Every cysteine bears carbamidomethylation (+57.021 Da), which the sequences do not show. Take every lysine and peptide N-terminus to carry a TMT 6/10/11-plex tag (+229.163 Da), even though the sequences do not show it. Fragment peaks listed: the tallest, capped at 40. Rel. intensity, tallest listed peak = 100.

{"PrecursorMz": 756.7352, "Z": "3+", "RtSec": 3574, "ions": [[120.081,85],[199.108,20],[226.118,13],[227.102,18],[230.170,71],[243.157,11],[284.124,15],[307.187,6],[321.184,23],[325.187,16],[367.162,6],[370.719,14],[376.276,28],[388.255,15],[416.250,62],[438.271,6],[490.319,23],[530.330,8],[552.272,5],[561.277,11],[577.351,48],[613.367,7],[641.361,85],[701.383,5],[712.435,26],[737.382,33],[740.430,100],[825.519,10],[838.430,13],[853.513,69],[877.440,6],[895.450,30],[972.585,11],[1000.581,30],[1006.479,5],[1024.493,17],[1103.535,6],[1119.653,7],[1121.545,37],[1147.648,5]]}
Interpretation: WPQVLFFPEGTCSNK [99%]
Molecular formula: C100[13C]8H160N22[15N]2O27S
Mass error: +1.0 ppm
Matched intensity: 93%
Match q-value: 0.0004
From protein: 1-acylglycerol-3-phosphate O-acyltransferase 7 (Lysophosphatidic acid acyltransferase, eta) (Predicted) (Lpcat4, A6HP43)
Location: 195-209
Observed mass: 2267.184 Da
What each peak is:
m/z 376.276: y1
m/z 490.319: y2
m/z 577.351: y3
m/z 737.382: y4
m/z 838.430: y5
m/z 895.450: y6
m/z 1024.493: y7
m/z 1121.545: y8
m/z 561.277: y8++
m/z 416.250: b1
m/z 641.361: b3
m/z 740.430: b4
m/z 853.513: b5
m/z 1000.581: b6
m/z 1147.648: b7
m/z 877.440: y6-H2O
m/z 1006.479: y7-H2O
m/z 1103.535: y8-H2O
m/z 552.272: y8-H2O++
m/z 388.255: a1
m/z 613.367: a3
m/z 712.435: a4
m/z 825.519: a5
m/z 972.585: a6
m/z 1119.653: a7
m/z 199.108: internal-PE-CO
m/z 226.118: internal-PQ
m/z 227.102: internal-PE
m/z 284.124: internal-PEG
m/z 325.187: internal-PQV
m/z 438.271: internal-PQVL
m/z 120.081: F immonium
m/z 230.170: tag ion

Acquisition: The material is from Rattus norvegicus. Experimental condition: material: whole brain. Enzyme: trypsin. Instrument used: Orbitrap Fusion. Fragmentation used: HCD.